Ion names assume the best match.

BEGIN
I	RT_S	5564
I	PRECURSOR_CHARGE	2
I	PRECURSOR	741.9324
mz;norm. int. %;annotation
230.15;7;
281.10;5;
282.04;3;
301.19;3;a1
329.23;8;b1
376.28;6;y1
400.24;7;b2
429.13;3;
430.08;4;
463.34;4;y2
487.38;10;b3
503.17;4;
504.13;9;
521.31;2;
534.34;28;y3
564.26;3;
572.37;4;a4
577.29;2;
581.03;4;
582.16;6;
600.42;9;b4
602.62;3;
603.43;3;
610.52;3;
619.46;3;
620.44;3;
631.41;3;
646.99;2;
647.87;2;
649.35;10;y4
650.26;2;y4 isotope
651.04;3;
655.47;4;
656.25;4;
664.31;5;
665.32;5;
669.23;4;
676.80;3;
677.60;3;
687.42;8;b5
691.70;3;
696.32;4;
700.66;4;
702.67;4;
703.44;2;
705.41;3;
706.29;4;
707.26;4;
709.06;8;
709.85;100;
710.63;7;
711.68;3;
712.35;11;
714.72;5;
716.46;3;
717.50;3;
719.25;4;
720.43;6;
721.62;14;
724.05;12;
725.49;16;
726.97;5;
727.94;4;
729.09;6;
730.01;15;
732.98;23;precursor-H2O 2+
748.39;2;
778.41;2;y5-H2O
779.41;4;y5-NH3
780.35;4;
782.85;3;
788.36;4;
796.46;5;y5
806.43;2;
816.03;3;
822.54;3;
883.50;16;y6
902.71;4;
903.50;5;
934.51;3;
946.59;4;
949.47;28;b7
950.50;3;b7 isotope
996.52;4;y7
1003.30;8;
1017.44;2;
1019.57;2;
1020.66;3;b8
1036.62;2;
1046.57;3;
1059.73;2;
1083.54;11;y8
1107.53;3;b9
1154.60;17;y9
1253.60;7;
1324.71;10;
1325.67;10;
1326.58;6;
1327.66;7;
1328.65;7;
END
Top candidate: [TMT6plex]-VASISFDASK[TMT6plex] (0.99)
Molecular formula: C61[13C]8H113N13[15N]2O20
Matched intensity: 32%
Bonds covered: 9 of 9
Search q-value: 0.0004
From protein: Transmembrane protein 131 (TMEM131, Q92545)
Organism: Homo sapiens
Measured neutral mass: 1481.850 Da

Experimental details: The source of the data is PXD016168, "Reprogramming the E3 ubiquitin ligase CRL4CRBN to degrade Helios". Sample: Homo sapiens. Sample details: run type: fraction series; strain: Jurkat; material: cells; health: T-cell acute lymphoblastic leukemia cell line; time: 4 hours; tmt channels: vehicle (DMSO) x3, ALV1 1 µM, ALV2 1 µM; fraction: 2. The proteins underwent trypsin digestion. Acquisition: CID on Orbitrap Fusion Lumos. Low-resolution MS/MS; allow 0.5 m/z on fragment masses.